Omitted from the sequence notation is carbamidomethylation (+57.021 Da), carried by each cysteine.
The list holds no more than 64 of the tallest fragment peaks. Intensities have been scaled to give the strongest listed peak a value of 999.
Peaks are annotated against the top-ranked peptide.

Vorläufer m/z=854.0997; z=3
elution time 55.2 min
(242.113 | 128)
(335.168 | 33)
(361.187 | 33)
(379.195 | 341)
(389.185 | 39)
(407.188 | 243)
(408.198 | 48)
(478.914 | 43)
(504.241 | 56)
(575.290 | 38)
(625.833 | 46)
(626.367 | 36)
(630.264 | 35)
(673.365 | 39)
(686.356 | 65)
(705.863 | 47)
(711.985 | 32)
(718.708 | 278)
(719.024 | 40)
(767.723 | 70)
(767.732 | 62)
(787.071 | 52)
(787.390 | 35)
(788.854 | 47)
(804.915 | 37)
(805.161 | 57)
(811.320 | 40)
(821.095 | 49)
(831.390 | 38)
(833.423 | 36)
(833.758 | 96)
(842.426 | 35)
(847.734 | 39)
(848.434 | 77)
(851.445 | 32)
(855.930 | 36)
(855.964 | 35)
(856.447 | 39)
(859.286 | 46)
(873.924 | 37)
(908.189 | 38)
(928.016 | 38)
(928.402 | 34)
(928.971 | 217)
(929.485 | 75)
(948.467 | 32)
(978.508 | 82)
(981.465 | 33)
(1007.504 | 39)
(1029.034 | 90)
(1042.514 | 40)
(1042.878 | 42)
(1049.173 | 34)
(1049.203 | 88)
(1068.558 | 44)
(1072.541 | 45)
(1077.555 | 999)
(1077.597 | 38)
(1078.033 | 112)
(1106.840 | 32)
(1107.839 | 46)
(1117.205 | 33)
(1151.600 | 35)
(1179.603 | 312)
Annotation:
y12++ 705.863
y15++ 928.971
y16++ 978.508
y17++ 1029.034
y18++ 1077.555
y19+++ 767.732
y20++ 1179.603
b4 407.188
b5 504.241
b8 851.445
y18-H2O++ 1068.558
b3-H2O 242.113
b4-H2O 389.185
b7-H2O 686.356
b8-H2O 833.423
precursor-NH3+++ 848.434
Peptide matches:
#1 TTGFPTVFWLDENRAHDAELIK, probability 0.90
Modifications: none
Matched intensity: 49%
Bonds covered: 8 of 21
From protein: Isocitrate dehydrogenase (NADP(+)) (NEF87_000071, A0ABY6HMJ4)
Precursor neutral mass: 2559.277 Da

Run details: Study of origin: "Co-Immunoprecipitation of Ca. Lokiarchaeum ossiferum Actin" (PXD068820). Organism(s): Candidatus Lokiarchaeum ossiferum. Experimental condition: material: formaldehyde-crosslinked cell lysate; treatment: anti-Lokiactin antibody pull-down; extract: immunoprecipitation, on-bead digest. Digestion: trypsin. The experiment used timsTOF HT as its mass spectrometer.